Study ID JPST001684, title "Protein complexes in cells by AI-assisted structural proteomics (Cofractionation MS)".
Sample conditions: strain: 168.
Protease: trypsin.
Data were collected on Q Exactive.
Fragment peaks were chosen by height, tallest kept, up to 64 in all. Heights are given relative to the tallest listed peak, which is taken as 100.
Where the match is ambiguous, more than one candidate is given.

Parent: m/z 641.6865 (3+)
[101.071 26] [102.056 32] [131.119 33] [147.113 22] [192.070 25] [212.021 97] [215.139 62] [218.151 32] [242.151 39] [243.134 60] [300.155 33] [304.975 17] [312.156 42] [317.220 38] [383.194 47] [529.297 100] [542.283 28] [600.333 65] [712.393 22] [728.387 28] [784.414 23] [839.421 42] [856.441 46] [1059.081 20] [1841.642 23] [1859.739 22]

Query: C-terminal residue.
K = lysine.

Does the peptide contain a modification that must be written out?
The answer is no.

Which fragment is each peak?
101.071 = imm Q; 102.056 = imm E; 147.113 = y1; 215.139 = a2; 218.151 = y2; 242.151 = internal IQ; 243.134 = b2; 300.155 = internal ELG; 312.156 = internal PDV; 317.220 = y3; 383.194 = internal APDV; 529.297 = y5; 542.283 = b5; 600.333 = y6; 728.387 = y7; 784.414 = b7; 839.421 = y8-17; 856.441 = y8

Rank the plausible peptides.
#1 IELGEIEAVIQQAPDVAK: very high

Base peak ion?
m/z 529.297 corresponds to y5, i.e. the last 5 residues (PDVAK), charge 1+.

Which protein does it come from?
Surfactin synthase subunit 1 (srfAA, P27206), residues 871 to 888.

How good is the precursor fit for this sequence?
Error +0.8 ppm vs. calculated m/z 641.6860.